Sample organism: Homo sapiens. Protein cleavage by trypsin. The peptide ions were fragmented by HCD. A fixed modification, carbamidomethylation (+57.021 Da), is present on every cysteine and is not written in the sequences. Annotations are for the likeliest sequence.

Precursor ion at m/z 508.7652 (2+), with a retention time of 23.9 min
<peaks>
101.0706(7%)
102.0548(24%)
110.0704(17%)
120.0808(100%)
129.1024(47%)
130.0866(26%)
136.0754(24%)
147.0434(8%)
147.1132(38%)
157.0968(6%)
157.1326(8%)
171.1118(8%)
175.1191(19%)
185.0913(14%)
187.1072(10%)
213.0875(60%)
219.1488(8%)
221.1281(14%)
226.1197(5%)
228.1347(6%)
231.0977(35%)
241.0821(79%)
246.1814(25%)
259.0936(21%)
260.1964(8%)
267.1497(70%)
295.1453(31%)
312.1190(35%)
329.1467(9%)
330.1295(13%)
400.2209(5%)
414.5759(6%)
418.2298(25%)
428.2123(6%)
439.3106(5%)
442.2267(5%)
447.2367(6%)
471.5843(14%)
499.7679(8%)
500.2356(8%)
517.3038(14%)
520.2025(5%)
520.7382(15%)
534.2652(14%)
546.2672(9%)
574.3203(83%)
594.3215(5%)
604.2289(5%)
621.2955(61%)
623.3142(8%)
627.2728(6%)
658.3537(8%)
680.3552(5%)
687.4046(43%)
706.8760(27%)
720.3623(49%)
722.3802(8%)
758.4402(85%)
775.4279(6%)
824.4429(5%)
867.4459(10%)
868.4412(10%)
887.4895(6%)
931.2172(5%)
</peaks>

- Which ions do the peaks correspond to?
  147.1132 y1 +K, 246.1814 y2 +V, 418.2298 y4 +GD, 517.3038 y5 +V, 574.3203 y6 +G, 687.4046 y7 +L, 758.4402 y8 +A, 887.4895 y9 +E, 259.0936 b2 +(ac)-SE, 330.1295 b3 +A, 500.2356 b5 +LG, 129.1024 y1-H2O, 130.0866 y1-NH3, 400.2209 y4-H2O, 241.0821 b2-H2O, 312.1190 b3-H2O, 102.0548 a1, 231.0977 a2, 157.0968 int(GV), 171.1118 int(LG), 329.1467 int(GVGD)

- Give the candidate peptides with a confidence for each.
  (ac)-SEALGVGDVK
Conf.: confident